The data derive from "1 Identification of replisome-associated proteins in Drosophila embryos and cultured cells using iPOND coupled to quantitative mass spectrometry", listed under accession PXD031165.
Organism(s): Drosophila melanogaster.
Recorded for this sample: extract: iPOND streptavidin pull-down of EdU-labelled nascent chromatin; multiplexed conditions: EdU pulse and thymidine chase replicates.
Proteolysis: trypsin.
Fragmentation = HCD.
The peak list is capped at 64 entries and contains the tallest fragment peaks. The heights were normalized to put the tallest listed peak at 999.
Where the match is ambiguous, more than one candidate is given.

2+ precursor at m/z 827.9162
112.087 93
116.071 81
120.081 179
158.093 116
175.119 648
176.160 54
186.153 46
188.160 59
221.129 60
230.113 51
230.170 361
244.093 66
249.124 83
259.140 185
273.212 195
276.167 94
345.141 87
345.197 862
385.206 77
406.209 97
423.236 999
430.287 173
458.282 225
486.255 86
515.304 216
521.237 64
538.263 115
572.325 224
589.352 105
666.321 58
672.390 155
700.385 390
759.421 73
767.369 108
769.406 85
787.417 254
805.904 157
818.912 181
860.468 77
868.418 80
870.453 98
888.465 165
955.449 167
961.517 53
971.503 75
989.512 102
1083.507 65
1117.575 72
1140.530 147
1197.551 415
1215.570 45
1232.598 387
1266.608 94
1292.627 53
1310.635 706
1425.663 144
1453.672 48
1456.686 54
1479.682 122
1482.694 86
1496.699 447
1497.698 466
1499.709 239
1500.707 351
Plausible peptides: {"[+229.1629]-DLGGQSTTQDFTR": "99%"}
Modifications: a TMT 6/10/11-plex tag on the N-terminus
Precursor mass error: +1.0 ppm
Intensity explained: 76%
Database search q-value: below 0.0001
Measured neutral mass: 1653.818 Da
Ion assignments: immonium R-NH3 112.087; immonium F 120.081; y1-NH3 158.093; y1 175.119; int FT-CO 221.129; int TQ 230.113; tag ion 230.170; int QD 244.093; int FT 249.124; y2-NH3 259.140; y2 276.167; int TQD 345.141; b1 345.197; y3-NH3 406.209; y3 423.236; a2 430.287; b2 458.282; b3 515.304; y4-NH3 521.237; y4 538.263; b4 572.325; y5 666.321; a5 672.390; b5 700.385; a6 759.421; y6 767.369; b6-H2O 769.406; b6 787.417; precursor-H2O^2 818.912; a7 860.468; y7 868.418; b7-H2O 870.453; b7 888.465; y8 955.449; a8 961.517; b8-H2O 971.503; b8 989.512; y9 1083.507; b9 1117.575; y10 1140.530; y11 1197.551; b10-NH3 1215.570; b10 1232.598; y12-H2O 1292.627; y12 1310.635